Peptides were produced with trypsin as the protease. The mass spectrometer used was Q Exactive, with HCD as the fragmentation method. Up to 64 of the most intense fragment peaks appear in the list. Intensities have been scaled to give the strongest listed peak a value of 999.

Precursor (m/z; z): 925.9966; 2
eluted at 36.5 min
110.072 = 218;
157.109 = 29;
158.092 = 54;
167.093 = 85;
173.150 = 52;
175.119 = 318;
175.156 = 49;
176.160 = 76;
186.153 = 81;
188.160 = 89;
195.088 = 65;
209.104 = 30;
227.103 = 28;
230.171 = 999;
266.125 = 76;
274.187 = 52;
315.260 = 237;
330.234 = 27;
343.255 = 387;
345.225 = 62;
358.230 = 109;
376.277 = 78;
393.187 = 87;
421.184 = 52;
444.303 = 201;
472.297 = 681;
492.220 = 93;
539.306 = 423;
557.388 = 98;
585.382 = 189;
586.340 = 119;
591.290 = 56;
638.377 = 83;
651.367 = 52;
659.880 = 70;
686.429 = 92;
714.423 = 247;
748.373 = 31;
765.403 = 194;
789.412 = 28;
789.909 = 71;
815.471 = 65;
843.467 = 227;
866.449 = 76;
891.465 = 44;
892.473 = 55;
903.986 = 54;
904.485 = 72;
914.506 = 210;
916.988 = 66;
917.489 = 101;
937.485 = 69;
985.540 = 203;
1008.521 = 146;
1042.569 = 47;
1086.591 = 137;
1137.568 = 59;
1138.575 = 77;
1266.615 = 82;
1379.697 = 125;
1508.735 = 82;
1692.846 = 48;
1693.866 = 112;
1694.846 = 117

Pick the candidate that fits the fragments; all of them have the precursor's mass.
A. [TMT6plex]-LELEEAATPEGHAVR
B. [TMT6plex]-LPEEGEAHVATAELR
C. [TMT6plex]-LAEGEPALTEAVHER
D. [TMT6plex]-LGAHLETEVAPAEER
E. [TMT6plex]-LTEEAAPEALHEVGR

[TMT6plex]-LELEEAATPEGHAVR, labeled A.

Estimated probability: 0.99
Explained peaks: {"y1": 175.119, "y2": 274.187, "y3": 345.225, "y5": 539.306, "y7": 765.403, "y8": 866.449, "y9": 937.485, "y10": 1008.521, "y11": 1137.568, "y12": 1266.615, "y13": 1379.697, "y14": 1508.735, "b1": 343.255, "b2": 472.297, "b3": 585.382, "b4": 714.423, "b5": 843.467, "b6": 914.506, "b7": 985.540, "b8": 1086.591, "b13++": 789.412, "y1-H2O": 157.109, "y1-NH3": 158.092, "y7-NH3": 748.373, "a1": 315.260, "a2": 444.303, "a3": 557.388, "a4": 686.429, "a5": 815.471, "parent-H2O++": 916.988, "parent-NH3++": 917.489, "int(GH-CO)": 167.093, "int(GH)": 195.088, "int(HA)": 209.104, "int(PE)": 227.103, "int(GHA)": 266.125, "int(PEGH)": 421.184, "int(PEGHA)": 492.220, "int(PEGHAV)": 591.290, "imm H": 110.072, "tag ion": 230.171, "y11 13C": 1138.575}